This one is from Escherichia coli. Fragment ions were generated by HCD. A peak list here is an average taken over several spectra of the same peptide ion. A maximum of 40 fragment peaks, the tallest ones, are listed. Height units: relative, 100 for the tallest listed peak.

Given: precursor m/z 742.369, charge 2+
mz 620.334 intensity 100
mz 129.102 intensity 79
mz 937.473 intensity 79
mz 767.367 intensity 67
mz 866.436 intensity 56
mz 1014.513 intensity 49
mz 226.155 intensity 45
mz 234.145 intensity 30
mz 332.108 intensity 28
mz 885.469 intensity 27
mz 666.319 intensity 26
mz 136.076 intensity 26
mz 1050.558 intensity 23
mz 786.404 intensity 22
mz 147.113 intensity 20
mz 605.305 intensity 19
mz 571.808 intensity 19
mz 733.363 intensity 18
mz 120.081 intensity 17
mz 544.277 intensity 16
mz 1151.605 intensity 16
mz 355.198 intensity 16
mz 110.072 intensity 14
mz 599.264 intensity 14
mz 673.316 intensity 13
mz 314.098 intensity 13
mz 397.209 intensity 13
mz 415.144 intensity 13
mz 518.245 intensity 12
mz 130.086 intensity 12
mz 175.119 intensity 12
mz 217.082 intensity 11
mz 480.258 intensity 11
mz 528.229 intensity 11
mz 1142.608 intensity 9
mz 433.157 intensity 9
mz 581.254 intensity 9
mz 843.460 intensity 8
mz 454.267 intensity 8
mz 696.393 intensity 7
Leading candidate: EDPKEVIEFYSK [99%]
Elemental formula: C68H102N14O23 | Share of listed intensity explained: 58% | Bond coverage: 10 of 11 | Organism: Escherichia coli
Peak labels: imm. F (120.081), y1-H2O (129.102), y1-NH3 (130.086), imm. Y (136.076), y1 (147.113), a2 (217.082), int. PK (226.155), y2 (234.145), int. PKE (355.198), y3 (397.209), int. PKEV (454.267), y4 (544.277), y9++ (571.808), b5-H2O (581.254), b5 (599.264), y10++ (620.334), y5 (673.316), int. PKEVIE (696.393), prec-H2O++ (733.363), y6 (786.404), y7 (885.469), y8 (1014.513), y9 (1142.608)